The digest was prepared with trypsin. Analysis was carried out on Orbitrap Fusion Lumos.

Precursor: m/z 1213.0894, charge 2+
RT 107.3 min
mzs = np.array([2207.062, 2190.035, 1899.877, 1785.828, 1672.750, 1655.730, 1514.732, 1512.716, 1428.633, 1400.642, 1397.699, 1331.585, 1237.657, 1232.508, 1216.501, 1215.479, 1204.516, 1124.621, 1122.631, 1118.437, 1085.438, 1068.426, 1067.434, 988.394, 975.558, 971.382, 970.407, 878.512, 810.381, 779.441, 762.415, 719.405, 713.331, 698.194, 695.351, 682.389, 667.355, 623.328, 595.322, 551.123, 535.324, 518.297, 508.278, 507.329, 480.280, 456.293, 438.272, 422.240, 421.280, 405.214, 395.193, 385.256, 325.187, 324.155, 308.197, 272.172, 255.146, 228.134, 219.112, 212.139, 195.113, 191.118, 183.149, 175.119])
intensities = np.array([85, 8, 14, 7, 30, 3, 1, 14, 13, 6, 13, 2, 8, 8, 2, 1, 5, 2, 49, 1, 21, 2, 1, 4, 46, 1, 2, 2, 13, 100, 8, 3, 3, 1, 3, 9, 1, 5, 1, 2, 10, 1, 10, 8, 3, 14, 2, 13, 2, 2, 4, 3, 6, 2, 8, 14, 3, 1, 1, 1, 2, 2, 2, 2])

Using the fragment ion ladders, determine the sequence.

Taking the precursor at m/z 1213.0894 with its charge of 2+, we get a neutral mass of 2424.164 Da.

y series read C-terminus first; origin at water plus a proton (19.018):
y1 175.119: +156.101 = R
y2 272.172: +97.053 = P
y3 385.256: +113.084 = L/I
y4 456.293: +71.037 = A
y6 682.389: +226.096 = a gap consistent with E + P
y7 779.441: +97.052 = P
y8 878.512: +99.071 = V
y9 975.558: +97.046 = P
y10 1122.631: +147.073 = F
y11 1237.657: +115.026 = D
y12 1397.699: +160.042 = C(+57.02)
y13 1512.716: +115.017 = D
y14 1672.750: +160.034 = C(+57.02)
y15 1785.828: +113.078 = L/I
y16 1899.877: +114.049 = N
y? 2207.062: +307.185 = a gap that this step does not resolve
From the end of the y ladder to the whole peptide (MH+): 218.11 = a gap consistent with A + F

Putting the steps together: <gap 218.11><gap 307.185>NLC(cam)DC(cam)DFPVP<gap 226.096>ALPR. This is not a full sequence. Each L may be isoleucine.

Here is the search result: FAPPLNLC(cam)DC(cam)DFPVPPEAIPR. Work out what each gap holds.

Gap 218.11 -> FA (218.106)
Gap 307.185 -> PPL (307.190)
Gap 226.096 -> PE (226.095)
Total: 2424.161 Da calculated, 2424.164 Da from the precursor.

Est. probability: 99%
Matched peaks: y1 = 175.119, a2 = 191.118, int PP = 195.113, b2 = 219.112, int LN = 228.134, y2-17 = 255.146, y2 = 272.172, int PPL = 308.197, int PPE = 324.155, int PLN = 325.187, y3 = 385.256, int PPEA = 395.193, int PPLN = 422.240, int PLNL = 438.272, y4 = 456.293, int PPEAI = 508.278, int PPLNL = 535.324, int C(cam)DC(cam)D = 551.123, y6 = 682.389, int PPLNLC(cam) = 695.351, int PLNLC(cam)D = 713.331, y7-17 = 762.415, y7 = 779.441, y8 = 878.512, y9 = 975.558, y10 = 1122.631, y11 = 1237.657, y12 = 1397.699, y13 = 1512.716, y14-17 = 1655.730, y14 = 1672.750, y15 = 1785.828, y16 = 1899.877, y19-17 = 2190.035, y19 = 2207.062